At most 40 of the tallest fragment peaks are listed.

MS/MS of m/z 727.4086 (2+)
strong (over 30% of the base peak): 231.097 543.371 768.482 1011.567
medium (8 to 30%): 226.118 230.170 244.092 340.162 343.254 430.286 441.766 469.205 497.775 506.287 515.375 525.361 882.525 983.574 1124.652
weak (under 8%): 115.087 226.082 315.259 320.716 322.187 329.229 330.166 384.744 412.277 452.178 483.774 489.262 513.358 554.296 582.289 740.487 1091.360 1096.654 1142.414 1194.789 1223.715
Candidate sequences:
  (tmt)-LSLPQNEIVPD (confidence 0.99)
Calculated mass: 1452.8027 Da | Precursor mass error: -0.0 ppm | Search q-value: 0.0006 | From protein: Echinoderm microtubule-associated protein-like 4 (EML4, A0A8C0TUU9) | Species: Canis lupus | Neutral mass: 1452.803 Da | Order not shown by the fragments: P4-Q5, P10-D11
Annotated peaks: {"543.371": "b3+", "231.097": "y2+", "1011.567": "b7+", "768.482": "b5+", "430.286": "b2+", "1124.652": "b8+", "230.170": "tag ion", "882.525": "b6+", "515.375": "a3+", "525.361": "b3-H2O+", "343.254": "b1+", "244.092": "internal-NE", "983.574": "a7+", "226.118": "internal-PQ", "340.162": "internal-PQN", "469.205": "internal-PQNE", "226.082": "internal-NE-H2O", "740.487": "a5+", "1096.654": "a8+", "330.166": "y3+", "1223.715": "b9+", "582.289": "internal-PQNEI", "315.259": "a1+", "412.277": "b2-H2O+"}

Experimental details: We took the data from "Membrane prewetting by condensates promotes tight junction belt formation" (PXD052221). Species: Canis lupus familiaris. Recorded for this sample: strain: MDCK-II. Proteolysis was carried out with trypsin. Analysis was carried out on Orbitrap Fusion Lumos.